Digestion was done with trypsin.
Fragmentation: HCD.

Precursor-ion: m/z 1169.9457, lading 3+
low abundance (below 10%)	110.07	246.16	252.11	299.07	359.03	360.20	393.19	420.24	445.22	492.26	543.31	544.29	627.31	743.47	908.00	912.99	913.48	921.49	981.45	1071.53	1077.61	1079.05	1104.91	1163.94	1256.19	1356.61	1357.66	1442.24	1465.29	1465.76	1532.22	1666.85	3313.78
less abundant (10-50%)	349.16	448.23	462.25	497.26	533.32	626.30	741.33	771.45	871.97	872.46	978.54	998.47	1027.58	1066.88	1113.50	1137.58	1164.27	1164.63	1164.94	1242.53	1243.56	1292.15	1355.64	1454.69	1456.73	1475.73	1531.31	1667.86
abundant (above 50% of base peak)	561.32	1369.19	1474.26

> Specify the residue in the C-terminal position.
R, that is, arginine.

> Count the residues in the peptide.
31 residues long.

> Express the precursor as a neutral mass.
It comes to 3506.815 Da, via (m/z − 1.00728) × 3.

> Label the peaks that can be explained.
246.16 is y2 +AR, 360.20 is y3 +N, 497.26 is y4 +H, 626.30 is y5 +E, 741.33 is y6 +D, 998.47 is y8 +KE, 1113.50 is y9 +D, 1242.53 is y10 +E, 1355.64 is y11 +L, 1454.69 is y12 +V, 1666.85 is y14 +LV, 1292.15 is y22++, 1369.19 is y24++ +PG, 1474.26 is y26++ +PL, 448.23 is b4, 561.32 is b5 +L, 771.45 is b7 +PL, 871.97 is b16++, 921.49 is b17++ +V, 1027.58 is b19++ +LV, 981.45 is y8-NH3, 1465.76 is y26-NH3++, 543.31 is b5-H2O, 544.29 is b5-NH3, 912.99 is b17-NH3++, 420.24 is a4, 533.32 is a5, 1163.94 is precursor-H2O+++, 1164.27 is precursor-NH3+++, 252.11 is int(NH), 349.16 is int(PNH), 462.25 is int(PNHL), 110.07 is Imm-H, 913.48 is b17-NH3++ isotope, 1667.86 is y14 isotope

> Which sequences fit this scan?
* VPNHLPLPGPPFSFQNVLVVLEDKEDEHNAR	secure